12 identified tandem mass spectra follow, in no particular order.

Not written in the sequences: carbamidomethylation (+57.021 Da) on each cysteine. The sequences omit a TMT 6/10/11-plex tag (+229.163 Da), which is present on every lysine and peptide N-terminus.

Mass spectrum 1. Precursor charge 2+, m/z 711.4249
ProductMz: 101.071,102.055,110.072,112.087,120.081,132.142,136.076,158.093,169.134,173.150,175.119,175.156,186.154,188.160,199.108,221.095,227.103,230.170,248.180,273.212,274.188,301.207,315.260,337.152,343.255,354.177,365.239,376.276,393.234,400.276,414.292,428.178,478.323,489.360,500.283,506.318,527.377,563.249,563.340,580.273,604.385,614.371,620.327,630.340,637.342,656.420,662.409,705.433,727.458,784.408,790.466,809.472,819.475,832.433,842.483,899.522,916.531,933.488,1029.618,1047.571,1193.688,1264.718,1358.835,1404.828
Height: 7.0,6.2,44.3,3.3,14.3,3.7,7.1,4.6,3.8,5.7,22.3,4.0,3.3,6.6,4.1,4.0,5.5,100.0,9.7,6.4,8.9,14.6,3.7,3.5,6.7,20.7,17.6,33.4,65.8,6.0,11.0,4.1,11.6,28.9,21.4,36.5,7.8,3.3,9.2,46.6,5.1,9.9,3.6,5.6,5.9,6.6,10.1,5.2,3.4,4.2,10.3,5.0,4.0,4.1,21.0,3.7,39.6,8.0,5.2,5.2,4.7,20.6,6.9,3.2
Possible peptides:
* YIPNTDLK (99%)
Explained peaks: 136.076 [Y immonium] | 230.170 [whole tag] | 365.239 [a1] | 376.276 [y1] | 393.234 [b1] | 428.178 [internal PNTD] | 478.323 [a2] | 489.360 [y2] | 506.318 [b2] | 604.385 [y3] | 705.433 [y4] | 819.475 [y5] | 916.531 [y6] | 933.488 [b6] | 1029.618 [y7]

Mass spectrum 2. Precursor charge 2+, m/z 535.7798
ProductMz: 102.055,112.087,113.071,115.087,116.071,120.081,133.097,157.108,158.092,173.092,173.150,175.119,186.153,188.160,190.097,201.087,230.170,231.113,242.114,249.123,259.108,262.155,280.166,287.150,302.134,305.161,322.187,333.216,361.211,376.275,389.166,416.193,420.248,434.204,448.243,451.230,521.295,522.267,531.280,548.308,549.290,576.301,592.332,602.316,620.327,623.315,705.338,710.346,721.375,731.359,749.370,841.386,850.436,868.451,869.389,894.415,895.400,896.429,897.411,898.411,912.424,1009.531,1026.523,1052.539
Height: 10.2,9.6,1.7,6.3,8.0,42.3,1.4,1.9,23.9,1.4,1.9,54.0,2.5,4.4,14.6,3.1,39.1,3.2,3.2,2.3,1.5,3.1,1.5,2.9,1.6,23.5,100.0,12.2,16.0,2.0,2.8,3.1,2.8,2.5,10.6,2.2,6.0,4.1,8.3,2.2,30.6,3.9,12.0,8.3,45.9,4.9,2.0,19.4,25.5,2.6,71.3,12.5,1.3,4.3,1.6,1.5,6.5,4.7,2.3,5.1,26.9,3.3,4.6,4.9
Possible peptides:
* MSTAEFR (99%)
Explained peaks: 102.055 [E immonium] | 112.087 [R-17 immonium] | 120.081 [F immonium] | 157.108 [y1-18] | 158.092 [y1-17] | 173.092 [internal TA] | 175.119 [y1] | 201.087 [internal AE] | 230.170 [whole tag] | 302.134 [internal TAE] | 305.161 [y2-17] | 322.187 [y2] | 333.216 [a1] | 361.211 [b1] | 389.166 [internal STAE] | 420.248 [a2] | 434.204 [y3-17] | 448.243 [b2] | 451.230 [y3] | 521.295 [a3] | 522.267 [y4] | 531.280 [b3-18] | 549.290 [b3] | 592.332 [a4] | 602.316 [b4-18] | 620.327 [b4] | 623.315 [y5] | 710.346 [y6] | 721.375 [a5] | 731.359 [b5-18] | 749.370 [b5]

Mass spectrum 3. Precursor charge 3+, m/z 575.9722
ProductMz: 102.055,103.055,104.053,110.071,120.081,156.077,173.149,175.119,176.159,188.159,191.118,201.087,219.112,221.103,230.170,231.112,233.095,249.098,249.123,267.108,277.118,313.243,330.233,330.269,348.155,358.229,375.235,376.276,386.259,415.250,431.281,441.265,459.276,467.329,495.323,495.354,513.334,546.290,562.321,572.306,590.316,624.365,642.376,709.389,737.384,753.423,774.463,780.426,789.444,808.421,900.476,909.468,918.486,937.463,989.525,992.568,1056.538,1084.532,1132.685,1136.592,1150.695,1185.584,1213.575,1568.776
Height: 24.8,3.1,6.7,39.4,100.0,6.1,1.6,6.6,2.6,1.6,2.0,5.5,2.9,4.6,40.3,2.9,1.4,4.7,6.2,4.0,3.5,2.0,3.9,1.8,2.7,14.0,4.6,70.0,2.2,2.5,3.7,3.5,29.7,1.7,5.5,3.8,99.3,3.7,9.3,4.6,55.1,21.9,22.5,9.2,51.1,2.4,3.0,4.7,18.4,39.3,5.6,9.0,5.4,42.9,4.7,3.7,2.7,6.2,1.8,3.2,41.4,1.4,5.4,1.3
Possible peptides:
* QTMFAEFEHK (99%)
Explained peaks: 102.055 [E immonium] | 104.053 [M immonium] | 110.071 [H immonium] | 120.081 [F immonium] | 191.118 [internal FA-28] | 201.087 [internal AE] | 219.112 [internal FA] | 230.170 [whole tag] | 233.095 [internal TM] | 249.098 [internal EH-18] | 249.123 [internal EF-28] | 267.108 [internal EH] | 277.118 [internal EF] | 330.233 [a1] | 348.155 [internal FAE] | 358.229 [b1] | 376.276 [y1] | 431.281 [a2] | 441.265 [b2-18] | 459.276 [b2] | 495.323 [y2-18] | 513.334 [y2] | 562.321 [a3] | 572.306 [b3-18] | 590.316 [b3] | 624.365 [y3-18] | 642.376 [y3] | 709.389 [a4] | 737.384 [b4] | 780.426 [a5] | 789.444 [y4] | 808.421 [b5] | 900.476 [y5-18] | 909.468 [a6] | 918.486 [y5] | 937.463 [b6] | 989.525 [y6] | 1056.538 [a7] | 1084.532 [b7] | 1136.592 [y7] | 1185.584 [a8] | 1213.575 [b8]

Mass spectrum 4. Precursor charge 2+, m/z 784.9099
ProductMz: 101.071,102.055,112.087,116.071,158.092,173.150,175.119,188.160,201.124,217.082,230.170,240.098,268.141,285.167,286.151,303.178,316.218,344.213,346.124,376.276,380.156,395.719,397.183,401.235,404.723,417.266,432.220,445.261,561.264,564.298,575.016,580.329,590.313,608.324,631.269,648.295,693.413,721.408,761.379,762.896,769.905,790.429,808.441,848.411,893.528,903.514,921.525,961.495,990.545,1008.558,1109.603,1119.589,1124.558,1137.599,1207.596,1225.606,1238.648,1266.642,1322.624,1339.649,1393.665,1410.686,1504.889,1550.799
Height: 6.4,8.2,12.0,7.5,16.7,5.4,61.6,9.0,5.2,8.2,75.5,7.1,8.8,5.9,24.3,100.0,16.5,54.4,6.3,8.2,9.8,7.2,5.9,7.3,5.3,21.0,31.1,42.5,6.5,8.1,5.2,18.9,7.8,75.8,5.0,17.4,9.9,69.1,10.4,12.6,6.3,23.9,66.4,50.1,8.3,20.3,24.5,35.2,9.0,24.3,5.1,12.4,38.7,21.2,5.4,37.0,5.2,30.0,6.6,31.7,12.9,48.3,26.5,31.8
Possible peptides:
* NTYISISEEQR (99%)
Explained peaks: 101.071 [Q immonium] | 102.055 [E immonium] | 112.087 [R-17 immonium] | 158.092 [y1-17] | 175.119 [y1] | 201.124 [internal IS] | 217.082 [internal SE] | 230.170 [whole tag] | 285.167 [y2-18] | 286.151 [y2-17] | 303.178 [y2] | 316.218 [a1] | 344.213 [b1] | 346.124 [internal SEE] | 417.266 [a2] | 432.220 [y3] | 445.261 [b2] | 561.264 [y4] | 580.329 [a3] | 590.313 [b3-18] | 608.324 [b3] | 631.269 [y5-17] | 648.295 [y5] | 693.413 [a4] | 721.408 [b4] | 761.379 [y6] | 790.429 [b5-18] | 808.441 [b5] | 848.411 [y7] | 893.528 [a6] | 903.514 [b6-18] | 921.525 [b6] | 961.495 [y8] | 990.545 [b7-18] | 1008.558 [b7] | 1109.603 [a8] | 1119.589 [b8-18] | 1124.558 [y9] | 1137.599 [b8] | 1207.596 [y10-18] | 1225.606 [y10] | 1238.648 [a9] | 1266.642 [b9]

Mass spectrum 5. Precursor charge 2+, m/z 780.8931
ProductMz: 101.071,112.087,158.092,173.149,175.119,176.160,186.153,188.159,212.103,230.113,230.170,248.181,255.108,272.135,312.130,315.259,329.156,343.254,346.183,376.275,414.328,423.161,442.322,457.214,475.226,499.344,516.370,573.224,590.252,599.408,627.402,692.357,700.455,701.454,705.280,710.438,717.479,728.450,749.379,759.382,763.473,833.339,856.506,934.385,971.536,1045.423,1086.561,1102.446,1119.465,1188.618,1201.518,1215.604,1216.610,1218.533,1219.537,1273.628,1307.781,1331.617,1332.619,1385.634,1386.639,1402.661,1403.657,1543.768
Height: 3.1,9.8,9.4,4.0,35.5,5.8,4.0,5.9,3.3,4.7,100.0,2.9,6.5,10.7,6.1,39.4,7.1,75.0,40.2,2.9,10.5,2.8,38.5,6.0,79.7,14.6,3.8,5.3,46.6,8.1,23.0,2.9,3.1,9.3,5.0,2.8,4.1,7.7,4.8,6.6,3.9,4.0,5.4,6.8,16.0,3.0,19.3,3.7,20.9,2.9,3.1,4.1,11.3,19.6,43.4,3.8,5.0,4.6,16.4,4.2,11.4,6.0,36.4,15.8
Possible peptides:
* LVGQTQDDEGNR (99%)
Explained peaks: 101.071 [Q immonium] | 112.087 [R-17 immonium] | 158.092 [y1-17] | 175.119 [y1] | 212.103 [internal QT-18] | 230.113 [internal QT] | 230.170 [whole tag] | 272.135 [y2-17] | 315.259 [a1] | 329.156 [y3-17] | 343.254 [b1] | 346.183 [y3] | 414.328 [a2] | 442.322 [b2] | 457.214 [y4-18] | 475.226 [y4] | 499.344 [b3] | 573.224 [y5-17] | 590.252 [y5] | 599.408 [a4] | 627.402 [b4] | 700.455 [a5] | 705.280 [y6] | 710.438 [b5-18] | 728.450 [b5] | 833.339 [y7] | 856.506 [b6] | 934.385 [y8] | 971.536 [b7] | 1045.423 [y9-17] | 1086.561 [b8] | 1102.446 [y10-17] | 1119.465 [y10] | 1201.518 [y11-17] | 1215.604 [b9] | 1218.533 [y11]

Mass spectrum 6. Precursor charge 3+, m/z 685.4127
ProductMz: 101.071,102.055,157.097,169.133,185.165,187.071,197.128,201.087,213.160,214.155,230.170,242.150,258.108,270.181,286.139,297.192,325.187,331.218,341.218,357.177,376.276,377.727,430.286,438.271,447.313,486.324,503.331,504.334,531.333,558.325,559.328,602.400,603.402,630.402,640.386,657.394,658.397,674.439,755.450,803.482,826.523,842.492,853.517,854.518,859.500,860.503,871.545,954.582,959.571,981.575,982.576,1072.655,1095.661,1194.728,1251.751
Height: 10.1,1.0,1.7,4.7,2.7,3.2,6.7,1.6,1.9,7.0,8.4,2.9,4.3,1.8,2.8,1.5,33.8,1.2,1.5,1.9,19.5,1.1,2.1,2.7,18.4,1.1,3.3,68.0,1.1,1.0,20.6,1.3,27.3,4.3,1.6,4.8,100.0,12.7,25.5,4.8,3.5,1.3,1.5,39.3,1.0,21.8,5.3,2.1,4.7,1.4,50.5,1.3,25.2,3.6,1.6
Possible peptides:
* TVEVPVQLVGEAVGAK (99%)
Explained peaks: 101.071 [Q immonium] | 102.055 [E immonium] | 157.097 [internal VG] | 169.133 [internal VP-28] | 185.165 [internal LV-28] | 187.071 [internal GE] | 197.128 [internal VP] | 201.087 [internal EA] | 213.160 [internal LV] | 214.155 [internal QL-28] | 230.170 [whole tag] | 242.150 [internal QL] | 258.108 [internal GEA] | 270.181 [internal LVG] | 286.139 [internal VGE] | 325.187 [internal PVQ] | 331.218 [b1] | 341.218 [internal VQL] | 357.177 [internal VGEA] | 376.276 [y1] | 430.286 [b2] | 438.271 [internal PVQL] | 447.313 [y2] | 486.324 [y3-18] | 504.334 [y3] | 531.333 [a3] | 559.328 [b3] | 603.402 [y4] | 630.402 [a4] | 640.386 [b4-18] | 658.397 [b4] | 674.439 [y5] | 755.450 [b5] | 803.482 [y6] | 826.523 [a6] | 842.492 [y7-18] | 854.518 [b6] | 860.503 [y7] | 954.582 [a7] | 959.571 [y8] | 982.576 [b7] | 1072.655 [y9] | 1095.661 [b8] | 1194.728 [b9] | 1251.751 [b10]

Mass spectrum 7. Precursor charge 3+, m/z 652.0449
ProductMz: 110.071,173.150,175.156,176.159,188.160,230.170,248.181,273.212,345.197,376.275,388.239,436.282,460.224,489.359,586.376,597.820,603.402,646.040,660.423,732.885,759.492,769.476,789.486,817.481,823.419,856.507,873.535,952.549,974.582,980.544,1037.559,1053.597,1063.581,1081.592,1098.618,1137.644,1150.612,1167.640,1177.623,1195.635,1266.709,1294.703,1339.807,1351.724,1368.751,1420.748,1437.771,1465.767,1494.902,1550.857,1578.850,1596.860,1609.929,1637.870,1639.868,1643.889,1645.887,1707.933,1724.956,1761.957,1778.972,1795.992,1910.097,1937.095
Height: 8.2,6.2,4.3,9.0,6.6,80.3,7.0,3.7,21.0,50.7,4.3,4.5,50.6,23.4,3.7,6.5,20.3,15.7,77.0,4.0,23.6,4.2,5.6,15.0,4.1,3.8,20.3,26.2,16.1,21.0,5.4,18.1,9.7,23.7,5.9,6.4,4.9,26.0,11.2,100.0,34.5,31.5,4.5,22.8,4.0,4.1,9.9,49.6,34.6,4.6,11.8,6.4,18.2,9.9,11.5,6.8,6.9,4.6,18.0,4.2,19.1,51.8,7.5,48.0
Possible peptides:
* DDKYTNVGNLK (99%)
Explained peaks: 230.170 [whole tag] | 345.197 [b1] | 376.275 [y1] | 460.224 [b2] | 489.359 [y2] | 586.376 [y3-17] | 603.402 [y3] | 646.040 [prec-18^3] | 660.423 [y4] | 759.492 [y5] | 789.486 [a3] | 817.481 [b3] | 856.507 [y6-17] | 873.535 [y6] | 952.549 [a4] | 974.582 [y7] | 980.544 [b4] | 1053.597 [a5] | 1063.581 [b5-18] | 1081.592 [b5] | 1137.644 [y8] | 1167.640 [a6] | 1177.623 [b6-18] | 1195.635 [b6] | 1266.709 [a7] | 1294.703 [b7] | 1351.724 [b8] | 1437.771 [a9] | 1465.767 [b9] | 1494.902 [y9] | 1550.857 [a10] | 1578.850 [b10] | 1609.929 [y10]

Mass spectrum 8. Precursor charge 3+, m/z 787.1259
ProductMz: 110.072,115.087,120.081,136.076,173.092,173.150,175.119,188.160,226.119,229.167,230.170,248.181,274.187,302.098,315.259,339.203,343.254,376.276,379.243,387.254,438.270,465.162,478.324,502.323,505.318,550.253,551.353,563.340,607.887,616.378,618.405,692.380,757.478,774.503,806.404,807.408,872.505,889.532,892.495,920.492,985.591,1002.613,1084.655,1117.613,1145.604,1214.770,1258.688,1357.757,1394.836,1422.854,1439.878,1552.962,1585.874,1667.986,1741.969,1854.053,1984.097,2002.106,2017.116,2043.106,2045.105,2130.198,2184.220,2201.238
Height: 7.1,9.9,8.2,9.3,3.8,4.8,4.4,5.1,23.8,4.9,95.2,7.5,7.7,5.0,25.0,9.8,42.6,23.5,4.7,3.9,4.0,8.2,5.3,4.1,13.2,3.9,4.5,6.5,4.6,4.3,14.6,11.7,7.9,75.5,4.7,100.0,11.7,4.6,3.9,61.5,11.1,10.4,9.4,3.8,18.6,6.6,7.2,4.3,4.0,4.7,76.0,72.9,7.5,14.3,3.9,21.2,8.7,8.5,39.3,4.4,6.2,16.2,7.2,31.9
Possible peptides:
* LYGEDLPQIVIDRLEK (99%)
Explained peaks: 136.076 [Y immonium] | 226.119 [internal PQ] | 230.170 [whole tag] | 302.098 [internal GED] | 315.259 [a1] | 339.203 [internal LPQ] | 343.254 [b1] | 376.276 [y1] | 379.243 [y4-17^2] | 438.270 [internal PQIV] | 465.162 [internal YGED] | 478.324 [a2] | 505.318 [y2] | 551.353 [internal PQIVI] | 563.340 [b3] | 607.887 [y8^2] | 618.405 [y3] | 692.380 [b4] | 757.478 [y4-17] | 774.503 [y4] | 807.408 [b5] | 872.505 [y5-17] | 889.532 [y5] | 892.495 [a6] | 920.492 [b6] | 985.591 [y6-17] | 1002.613 [y6] | 1084.655 [y7-17] | 1117.613 [a8] | 1145.604 [b8] | 1214.770 [y8] | 1258.688 [b9] | 1357.757 [b10] | 1422.854 [y10-17] | 1439.878 [y10] | 1552.962 [y11] | 1585.874 [b12] | 1667.986 [y12] | 1741.969 [b13] | 1854.053 [y14] | 1984.097 [b15] | 2017.116 [y15]

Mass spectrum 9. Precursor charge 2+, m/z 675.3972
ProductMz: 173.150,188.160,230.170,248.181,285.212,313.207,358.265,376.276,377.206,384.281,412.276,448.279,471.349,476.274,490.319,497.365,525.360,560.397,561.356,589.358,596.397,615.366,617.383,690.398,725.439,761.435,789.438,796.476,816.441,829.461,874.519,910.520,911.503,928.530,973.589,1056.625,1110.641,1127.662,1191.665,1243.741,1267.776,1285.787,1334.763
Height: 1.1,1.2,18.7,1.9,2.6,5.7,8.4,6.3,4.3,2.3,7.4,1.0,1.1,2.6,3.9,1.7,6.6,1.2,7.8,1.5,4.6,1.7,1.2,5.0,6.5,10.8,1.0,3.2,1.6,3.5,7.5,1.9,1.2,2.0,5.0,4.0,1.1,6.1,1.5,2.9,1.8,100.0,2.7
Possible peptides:
* M(+15.99)VIAEANK (99%)
Explained peaks: 230.170 [whole tag] | 358.265 [y1-18] | 376.276 [y1] | 377.206 [b1] | 412.276 [b2-64] | 448.279 [a2] | 476.274 [b2] | 490.319 [y2] | 525.360 [b3-64] | 561.356 [y3] | 589.358 [b3] | 596.397 [b4-64] | 690.398 [y4] | 725.439 [b5-64] | 761.435 [y5] | 789.438 [b5] | 796.476 [b6-64] | 874.519 [y6] | 910.520 [b7-64] | 973.589 [y7]

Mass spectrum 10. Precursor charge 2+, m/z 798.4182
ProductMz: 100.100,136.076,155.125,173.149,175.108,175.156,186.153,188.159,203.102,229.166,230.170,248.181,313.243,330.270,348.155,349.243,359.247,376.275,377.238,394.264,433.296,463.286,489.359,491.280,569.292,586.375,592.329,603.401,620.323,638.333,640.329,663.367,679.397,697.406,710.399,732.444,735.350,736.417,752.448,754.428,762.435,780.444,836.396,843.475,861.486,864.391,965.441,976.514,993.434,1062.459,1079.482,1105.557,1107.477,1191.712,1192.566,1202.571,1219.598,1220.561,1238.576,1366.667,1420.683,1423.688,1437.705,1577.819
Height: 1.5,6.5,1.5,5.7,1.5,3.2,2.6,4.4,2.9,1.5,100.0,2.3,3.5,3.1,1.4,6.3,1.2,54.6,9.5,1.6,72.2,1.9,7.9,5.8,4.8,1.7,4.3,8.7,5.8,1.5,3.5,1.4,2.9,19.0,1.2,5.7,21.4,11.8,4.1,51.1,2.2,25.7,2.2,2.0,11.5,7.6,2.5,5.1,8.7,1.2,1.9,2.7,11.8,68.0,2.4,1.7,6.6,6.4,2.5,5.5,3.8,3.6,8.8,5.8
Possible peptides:
* FNEDEENLK (99%)
Explained peaks: 230.170 [whole tag] | 349.243 [a1] | 359.247 [y1-17] | 376.275 [y1] | 377.238 [b1] | 463.286 [a2] | 489.359 [y2] | 491.280 [b2] | 586.375 [y3-17] | 592.329 [a3] | 603.401 [y3] | 620.323 [b3] | 732.444 [y4] | 735.350 [b4] | 836.396 [a5] | 843.475 [y5-18] | 861.486 [y5] | 864.391 [b5] | 965.441 [a6] | 976.514 [y6] | 993.434 [b6] | 1079.482 [a7] | 1105.557 [y7] | 1107.477 [b7] | 1192.566 [a8] | 1219.598 [y8] | 1220.561 [b8]

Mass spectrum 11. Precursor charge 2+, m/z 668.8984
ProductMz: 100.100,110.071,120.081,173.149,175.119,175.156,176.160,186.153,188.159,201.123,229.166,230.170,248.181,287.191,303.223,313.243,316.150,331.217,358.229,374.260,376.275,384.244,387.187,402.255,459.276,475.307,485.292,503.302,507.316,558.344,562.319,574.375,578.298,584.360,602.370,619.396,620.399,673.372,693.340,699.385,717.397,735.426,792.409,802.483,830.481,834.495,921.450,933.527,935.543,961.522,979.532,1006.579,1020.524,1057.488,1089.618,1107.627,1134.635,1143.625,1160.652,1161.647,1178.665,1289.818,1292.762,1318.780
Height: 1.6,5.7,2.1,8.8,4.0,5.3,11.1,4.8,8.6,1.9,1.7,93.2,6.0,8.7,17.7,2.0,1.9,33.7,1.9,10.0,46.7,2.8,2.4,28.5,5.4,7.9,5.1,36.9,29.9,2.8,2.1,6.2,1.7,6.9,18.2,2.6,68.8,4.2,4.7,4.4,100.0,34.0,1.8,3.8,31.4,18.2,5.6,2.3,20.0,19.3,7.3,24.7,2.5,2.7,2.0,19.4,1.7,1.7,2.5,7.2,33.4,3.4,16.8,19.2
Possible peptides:
* TATVDLMK (99%)
Explained peaks: 201.123 [internal TV] | 230.170 [whole tag] | 303.223 [a1] | 316.150 [internal TVD] | 331.217 [b1] | 374.260 [a2] | 376.275 [y1] | 384.244 [b2-18] | 387.187 [internal ATVD] | 402.255 [b2] | 475.307 [a3] | 485.292 [b3-18] | 503.302 [b3] | 507.316 [y2] | 574.375 [a4] | 584.360 [b4-18] | 602.370 [b4] | 620.399 [y3] | 699.385 [b5-18] | 717.397 [b5] | 735.426 [y4] | 802.483 [a6] | 830.481 [b6] | 834.495 [y5] | 933.527 [a7] | 935.543 [y6] | 961.522 [b7] | 1006.579 [y7]

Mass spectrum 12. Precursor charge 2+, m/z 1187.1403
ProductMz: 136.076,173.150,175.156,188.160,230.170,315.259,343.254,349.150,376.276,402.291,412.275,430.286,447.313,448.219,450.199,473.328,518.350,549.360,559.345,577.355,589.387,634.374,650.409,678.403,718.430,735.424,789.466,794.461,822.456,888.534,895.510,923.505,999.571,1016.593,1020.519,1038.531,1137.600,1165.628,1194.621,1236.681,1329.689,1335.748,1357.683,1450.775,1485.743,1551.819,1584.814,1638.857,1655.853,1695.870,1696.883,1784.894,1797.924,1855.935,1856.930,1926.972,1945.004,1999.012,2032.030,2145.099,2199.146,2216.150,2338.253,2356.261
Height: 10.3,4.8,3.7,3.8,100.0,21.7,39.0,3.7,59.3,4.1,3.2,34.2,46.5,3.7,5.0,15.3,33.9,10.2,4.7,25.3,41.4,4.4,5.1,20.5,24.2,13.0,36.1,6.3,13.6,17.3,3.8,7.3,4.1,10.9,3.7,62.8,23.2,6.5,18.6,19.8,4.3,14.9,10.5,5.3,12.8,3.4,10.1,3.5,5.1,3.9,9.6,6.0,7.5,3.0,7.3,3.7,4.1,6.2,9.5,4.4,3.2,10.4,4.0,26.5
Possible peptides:
* LSFTGSTDVGYQVAEAAAK (99%)
Explained peaks: 136.076 [Y immonium] | 230.170 [whole tag] | 315.259 [a1] | 343.254 [b1] | 349.150 [internal GYQ] | 376.276 [y1] | 402.291 [a2] | 412.275 [b2-18] | 430.286 [b2] | 447.313 [y2] | 448.219 [internal VGYQ] | 518.350 [y3] | 549.360 [a3] | 559.345 [b3-18] | 577.355 [b3] | 589.387 [y4] | 650.409 [a4] | 678.403 [b4] | 718.430 [y5] | 735.424 [b5] | 789.466 [y6] | 794.461 [a6] | 822.456 [b6] | 888.534 [y7] | 895.510 [a7] | 923.505 [b7] | 999.571 [y8-17] | 1016.593 [y8] | 1020.519 [b8-18] | 1038.531 [b8] | 1137.600 [b9] | 1194.621 [b10] | 1236.681 [y10] | 1329.689 [a11] | 1335.748 [y11] | 1357.683 [b11] | 1450.775 [y12] | 1485.743 [b12] | 1551.819 [y13] | 1584.814 [b13] | 1638.857 [y14] | 1655.853 [b14] | 1695.870 [y15] | 1784.894 [b15] | 1855.935 [b16] | 1926.972 [b17]

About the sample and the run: The sample was taken from Staphylococcus aureus. For digestion, trypsin was used. Measurements were performed with Q Exactive as the instrument.